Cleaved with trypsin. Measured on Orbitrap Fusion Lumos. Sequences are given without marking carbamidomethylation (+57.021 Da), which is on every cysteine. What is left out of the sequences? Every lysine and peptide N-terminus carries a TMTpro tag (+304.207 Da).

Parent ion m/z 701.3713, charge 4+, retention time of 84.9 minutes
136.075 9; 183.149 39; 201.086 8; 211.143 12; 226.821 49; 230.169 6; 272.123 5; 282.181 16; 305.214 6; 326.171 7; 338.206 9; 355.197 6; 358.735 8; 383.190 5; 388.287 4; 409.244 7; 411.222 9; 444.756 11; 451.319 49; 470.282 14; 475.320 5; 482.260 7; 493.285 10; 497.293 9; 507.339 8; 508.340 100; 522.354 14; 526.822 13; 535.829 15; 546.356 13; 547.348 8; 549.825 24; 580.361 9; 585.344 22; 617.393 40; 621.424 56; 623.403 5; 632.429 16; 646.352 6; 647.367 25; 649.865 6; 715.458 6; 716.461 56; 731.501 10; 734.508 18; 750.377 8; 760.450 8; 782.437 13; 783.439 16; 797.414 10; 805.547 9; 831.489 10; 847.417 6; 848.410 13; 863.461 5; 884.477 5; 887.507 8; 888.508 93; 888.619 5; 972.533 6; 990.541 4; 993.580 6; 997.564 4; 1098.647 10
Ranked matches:
- VNEIETYMDGVHLICTTAK, good, 90%
Calculated mass: 2801.4589 Da
Bonds covered: 8 of 18
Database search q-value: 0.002
Precursor neutral mass: 2801.456 Da
Stretches of unproven order: V1-E3, E5-T6, Y7-L13, C15-T16
Ion assignments:
136.075 9 Y immonium; 183.149 39 unassigned; 201.086 8 unassigned; 211.143 12 unassigned; 226.821 49 unassigned; 230.169 6 unassigned; 272.123 5 unassigned; 282.181 16 unassigned; 305.214 6 tag ion; 326.171 7 unassigned; 338.206 9 unassigned; 355.197 6 unassigned; 358.735 8 unassigned; 383.190 5 unassigned; 388.287 4 unassigned; 409.244 7 unassigned; 411.222 9 unassigned; 444.756 11 unassigned; 451.319 49 y1; 470.282 14 unassigned; 475.320 5 unassigned; 482.260 7 unassigned; 493.285 10 unassigned; 497.293 9 unassigned; 507.339 8 unassigned; 508.340 100 unassigned; 522.354 14 y2; 526.822 13 unassigned; 535.829 15 unassigned; 546.356 13 unassigned; 547.348 8 unassigned; 549.825 24 unassigned; 580.361 9 unassigned; 585.344 22 unassigned; 617.393 40 unassigned; 621.424 56 unassigned; 623.403 5 y3; 632.429 16 unassigned; 646.352 6 unassigned; 647.367 25 b3; 649.865 6 unassigned; 715.458 6 unassigned; 716.461 56 unassigned; 731.501 10 unassigned; 734.508 18 unassigned; 750.377 8 unassigned; 760.450 8 b4; 782.437 13 unassigned; 783.439 16 unassigned; 797.414 10 unassigned; 805.547 9 unassigned; 831.489 10 unassigned; 847.417 6 unassigned; 848.410 13 unassigned; 863.461 5 unassigned; 884.477 5 y5; 887.507 8 unassigned; 888.508 93 unassigned; 888.619 5 unassigned; 972.533 6 b6-H2O; 990.541 4 b6; 993.580 6 unassigned; 997.564 4 y6; 1098.647 10 unassigned
Further peaks fit a co-eluting peptide: TILVPIDISDSELTQR (3+, m/z 702.07): 632.429 b3, 646.352 y5, 731.501 b4, 848.410 y7